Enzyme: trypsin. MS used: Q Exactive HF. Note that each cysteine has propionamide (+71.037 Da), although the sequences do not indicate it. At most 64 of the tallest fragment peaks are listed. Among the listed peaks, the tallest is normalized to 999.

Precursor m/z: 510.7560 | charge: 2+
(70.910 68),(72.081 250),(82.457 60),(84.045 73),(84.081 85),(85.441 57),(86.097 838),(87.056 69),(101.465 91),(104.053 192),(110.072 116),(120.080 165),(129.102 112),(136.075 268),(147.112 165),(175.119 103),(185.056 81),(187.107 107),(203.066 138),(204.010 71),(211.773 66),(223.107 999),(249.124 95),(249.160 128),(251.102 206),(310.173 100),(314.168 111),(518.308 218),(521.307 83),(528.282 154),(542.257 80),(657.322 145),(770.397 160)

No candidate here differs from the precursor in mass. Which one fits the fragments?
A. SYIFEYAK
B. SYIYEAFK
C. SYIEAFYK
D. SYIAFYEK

Choice C, SYIEAFYK. Counting the matched b and y ions gives 4 for A, 4 for B, 6 for C and 4 for D.

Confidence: 99%
Peaks accounted for: a2 at 223.107; L/I immonium at 86.097; Y immonium at 136.075; b2 at 251.102; F immonium at 120.080; y1 at 147.112; y6 at 770.397; y4 at 528.282; y5 at 657.322; y1-H2O at 129.102; int(IEA) at 314.168; y2 at 310.173; K-NH3 immonium at 84.081; E-H2O immonium at 84.045